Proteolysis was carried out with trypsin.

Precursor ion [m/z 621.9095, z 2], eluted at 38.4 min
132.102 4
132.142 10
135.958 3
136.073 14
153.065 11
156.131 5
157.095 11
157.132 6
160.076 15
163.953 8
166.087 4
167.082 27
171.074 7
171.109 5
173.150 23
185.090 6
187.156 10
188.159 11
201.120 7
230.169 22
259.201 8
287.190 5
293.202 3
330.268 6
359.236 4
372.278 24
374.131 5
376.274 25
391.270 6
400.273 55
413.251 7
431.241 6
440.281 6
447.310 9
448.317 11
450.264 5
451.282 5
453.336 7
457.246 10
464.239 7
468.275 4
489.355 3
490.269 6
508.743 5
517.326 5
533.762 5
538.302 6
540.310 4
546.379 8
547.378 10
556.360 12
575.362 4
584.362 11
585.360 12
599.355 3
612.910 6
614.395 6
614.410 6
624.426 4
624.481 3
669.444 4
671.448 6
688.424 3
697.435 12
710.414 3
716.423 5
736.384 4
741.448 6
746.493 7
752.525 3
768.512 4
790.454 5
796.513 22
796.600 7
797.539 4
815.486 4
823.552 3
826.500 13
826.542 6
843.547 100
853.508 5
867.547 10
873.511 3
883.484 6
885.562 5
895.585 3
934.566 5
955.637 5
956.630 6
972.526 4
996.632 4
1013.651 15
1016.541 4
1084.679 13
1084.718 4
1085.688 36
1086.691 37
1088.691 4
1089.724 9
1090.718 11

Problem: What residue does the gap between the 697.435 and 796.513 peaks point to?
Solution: The gap comes to 99.078. The residue that fits is valine (V), residue mass 99.068.

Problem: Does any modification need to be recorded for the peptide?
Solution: Yes. Modification(s): a TMT 6/10/11-plex tag on the N-terminus and a TMT 6/10/11-plex tag on K8.

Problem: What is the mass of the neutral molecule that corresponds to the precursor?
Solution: The expression (m/z − 1.00728) × 2 evaluates to 1241.804 Da.

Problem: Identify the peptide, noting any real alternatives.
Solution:
* [+229.1629]-GLPSLVAK[+229.1629]	0.99

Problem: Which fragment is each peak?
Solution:
230.169 cleaved tag
287.190 b1
372.278 a2
376.274 y1
400.273 b2
447.310 y2
546.379 y3
556.360 a4
584.362 b4
612.910 precursor-H2O++
669.444 a5
697.435 b5
746.493 y5
768.512 a6
796.513 b6
843.547 y6
867.547 b7
956.630 y7

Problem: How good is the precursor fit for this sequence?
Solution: The calculated m/z is 621.9129, so the error is -5.5 ppm.

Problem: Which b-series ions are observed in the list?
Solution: b1, b2, b4, b5, b6 and b7.

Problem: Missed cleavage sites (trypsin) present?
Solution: None.